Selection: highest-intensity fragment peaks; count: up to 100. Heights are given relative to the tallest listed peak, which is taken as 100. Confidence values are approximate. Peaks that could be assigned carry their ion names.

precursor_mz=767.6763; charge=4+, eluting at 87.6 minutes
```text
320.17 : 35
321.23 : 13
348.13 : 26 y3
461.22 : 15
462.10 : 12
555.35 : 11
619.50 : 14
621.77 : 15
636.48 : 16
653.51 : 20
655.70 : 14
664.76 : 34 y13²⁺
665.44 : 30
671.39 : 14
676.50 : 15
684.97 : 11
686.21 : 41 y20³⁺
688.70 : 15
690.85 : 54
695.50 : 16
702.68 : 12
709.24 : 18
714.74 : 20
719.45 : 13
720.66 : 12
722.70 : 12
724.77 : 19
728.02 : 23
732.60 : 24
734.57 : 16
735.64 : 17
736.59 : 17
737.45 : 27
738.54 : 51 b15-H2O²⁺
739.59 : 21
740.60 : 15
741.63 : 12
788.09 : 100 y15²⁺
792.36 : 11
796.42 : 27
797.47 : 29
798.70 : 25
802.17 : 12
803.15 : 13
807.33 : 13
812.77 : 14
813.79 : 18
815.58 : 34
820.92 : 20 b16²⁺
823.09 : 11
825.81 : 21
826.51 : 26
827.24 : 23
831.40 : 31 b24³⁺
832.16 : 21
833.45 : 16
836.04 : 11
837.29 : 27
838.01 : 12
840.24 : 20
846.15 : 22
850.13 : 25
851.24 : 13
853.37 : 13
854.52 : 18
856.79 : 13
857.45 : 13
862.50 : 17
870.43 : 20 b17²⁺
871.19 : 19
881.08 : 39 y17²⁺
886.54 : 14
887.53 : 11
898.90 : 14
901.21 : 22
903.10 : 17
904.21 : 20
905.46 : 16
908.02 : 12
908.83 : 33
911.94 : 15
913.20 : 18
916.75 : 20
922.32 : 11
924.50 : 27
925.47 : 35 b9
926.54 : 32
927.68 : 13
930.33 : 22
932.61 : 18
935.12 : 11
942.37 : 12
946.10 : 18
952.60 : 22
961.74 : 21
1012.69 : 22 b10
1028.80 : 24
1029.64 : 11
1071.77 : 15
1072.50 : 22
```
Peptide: VIATKAEVLSPVVSVFVPPRNSLSGDGNSK, probability 99%
Calculated mass: 3066.6713 Da
Precursor mass error: +1.5 ppm
Source protein: Ig mu chain C region (G5E513)
Observed mass: 3066.676 Da
Residues the ladder does not order: V1-L9, P11-V13, S14-V15, P18-S24, G25-G27, N28-K30

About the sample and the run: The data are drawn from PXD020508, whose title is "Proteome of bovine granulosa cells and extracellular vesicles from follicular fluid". The sample was sourced from Bos taurus. Recorded for this sample: material: follicular fluid extracellular vesicles; setting: small antral follicles 3-6 mm; extract: SDS-PAGE 10 bands, in-gel trypsin digest. Proteolysis was carried out with trypsin. Source instrument: LTQ Orbitrap Velos. Fragment m/z values are accurate only to about 0.5.